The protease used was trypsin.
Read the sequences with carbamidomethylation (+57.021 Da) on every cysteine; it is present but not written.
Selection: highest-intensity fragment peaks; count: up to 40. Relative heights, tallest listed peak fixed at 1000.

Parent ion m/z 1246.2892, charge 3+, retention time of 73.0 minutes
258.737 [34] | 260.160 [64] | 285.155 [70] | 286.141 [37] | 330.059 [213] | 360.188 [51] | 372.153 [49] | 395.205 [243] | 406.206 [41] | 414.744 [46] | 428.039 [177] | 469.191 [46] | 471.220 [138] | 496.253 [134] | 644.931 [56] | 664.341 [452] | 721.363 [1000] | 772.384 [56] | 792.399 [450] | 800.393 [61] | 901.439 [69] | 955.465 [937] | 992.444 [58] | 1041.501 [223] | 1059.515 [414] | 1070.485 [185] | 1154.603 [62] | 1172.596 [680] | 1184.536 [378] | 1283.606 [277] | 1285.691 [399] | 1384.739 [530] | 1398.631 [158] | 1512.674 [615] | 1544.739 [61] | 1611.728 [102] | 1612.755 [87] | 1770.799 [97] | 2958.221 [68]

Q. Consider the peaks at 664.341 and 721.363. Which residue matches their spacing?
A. With a residue mass of 57.021, glycine (G) matches the gap of 57.022.

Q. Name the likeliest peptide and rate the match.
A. LTGDYLHTSAIIVGEGQVLSAVNDVNDYAGPATGYR
Conf.: confident
Close rivals: none

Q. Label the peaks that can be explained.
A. 721.363 (y7) | 955.465 (y9) | 1172.596 (b11) | 1512.674 (y14) | 1384.739 (b13) | 664.341 (y6) | 792.399 (y8) | 1059.515 (b10) | 1285.691 (b12) | 1184.536 (y11) | 1283.606 (y12) | 395.205 (y3) | 1041.501 (b10-H2O) | 1070.485 (y10) | 1398.631 (y13) | 496.253 (y4) | 1611.728 (y15) | 285.155 (internal GQV) | 901.439 (b8) | 800.393 (b7) | 372.153 (internal GEGQ) | 286.141 (internal VGE)

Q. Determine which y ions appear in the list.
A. y3, y4, y6, y7, y8, y9, y10, y11, y12, y13, y14 and y15.